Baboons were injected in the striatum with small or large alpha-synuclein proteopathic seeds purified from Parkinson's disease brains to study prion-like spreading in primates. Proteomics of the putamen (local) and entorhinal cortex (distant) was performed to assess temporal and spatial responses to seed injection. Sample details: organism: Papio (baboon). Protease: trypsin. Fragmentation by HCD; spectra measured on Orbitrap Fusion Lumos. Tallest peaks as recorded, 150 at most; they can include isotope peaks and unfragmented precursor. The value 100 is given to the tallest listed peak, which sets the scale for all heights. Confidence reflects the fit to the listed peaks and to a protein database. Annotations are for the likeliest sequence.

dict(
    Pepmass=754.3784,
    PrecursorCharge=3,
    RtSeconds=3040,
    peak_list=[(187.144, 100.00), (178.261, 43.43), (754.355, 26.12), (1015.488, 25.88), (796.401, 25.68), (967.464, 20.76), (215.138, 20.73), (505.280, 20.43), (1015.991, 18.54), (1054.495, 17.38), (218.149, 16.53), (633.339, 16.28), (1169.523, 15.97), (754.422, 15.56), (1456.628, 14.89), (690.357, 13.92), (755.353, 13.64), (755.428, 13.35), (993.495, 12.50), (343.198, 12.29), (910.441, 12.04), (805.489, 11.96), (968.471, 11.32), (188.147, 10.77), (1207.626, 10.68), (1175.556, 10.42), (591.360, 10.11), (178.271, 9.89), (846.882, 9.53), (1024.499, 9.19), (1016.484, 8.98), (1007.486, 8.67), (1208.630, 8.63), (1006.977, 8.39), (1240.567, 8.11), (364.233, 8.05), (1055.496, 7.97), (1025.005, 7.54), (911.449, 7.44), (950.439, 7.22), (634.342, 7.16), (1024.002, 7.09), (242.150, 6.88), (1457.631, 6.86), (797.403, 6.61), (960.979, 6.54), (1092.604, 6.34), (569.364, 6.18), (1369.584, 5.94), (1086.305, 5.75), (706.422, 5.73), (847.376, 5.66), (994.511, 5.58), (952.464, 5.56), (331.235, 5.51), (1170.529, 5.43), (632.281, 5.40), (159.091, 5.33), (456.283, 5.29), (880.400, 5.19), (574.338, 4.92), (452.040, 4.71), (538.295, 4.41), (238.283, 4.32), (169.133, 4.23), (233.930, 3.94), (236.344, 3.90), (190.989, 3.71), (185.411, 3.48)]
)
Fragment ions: 218.15: y2 | 331.24: y3 | 505.28: y4 | 633.34: y5 | 796.40: y6 | 910.44: y7 | 967.46: y8 | 1054.50: y9 | 1169.52: y10 | 1240.57: y11 | 1369.58: y12 | 1456.63: y13 | 846.88: y15++ | 1024.00: y18++ | 215.14: b2 | 343.20: b3 | 456.28: b4 | 569.36: b5 | 706.42: b6 | 805.49: b7 | 1092.60: b10 | 1207.63: b11 | 950.44: y8-NH3 | 1015.49: y18-NH3++ | 538.30: b10-NH3++ | 187.14: a2 | 242.15: LQ internal | 364.23: IIH internal | 188.15: a2 13C | 634.34: y5 13C | 797.40: y6 13C | 847.38: y15++ 13C | 911.45: y7 13C | 968.47: y8 13C | 1015.99: y18-NH3++ 13C | 1016.48: y18-NH3++ 13C2 | 1024.50: y18++ 13C | 1025.01: y18++ 13C2 | 1055.50: y9 13C | 1170.53: y10 13C | 1208.63: b11 13C | 1457.63: y13 13C
Peptide: TLQIIHVSEADSGNYQC[Propionamide]IAK (highly likely, 90%)
Molecular formula: C97H157N27O33S; Precursor mass error: -1.1 ppm; Explained intensity: 68%; Backbone bonds with an ion: 17 of 19; Protein: Neuronal cell adhesion molecule (NRCAM, A0A2I3LP58); Measured neutral mass: 2260.113 Da; Stretches of unproven order: T1-L2, A19-K20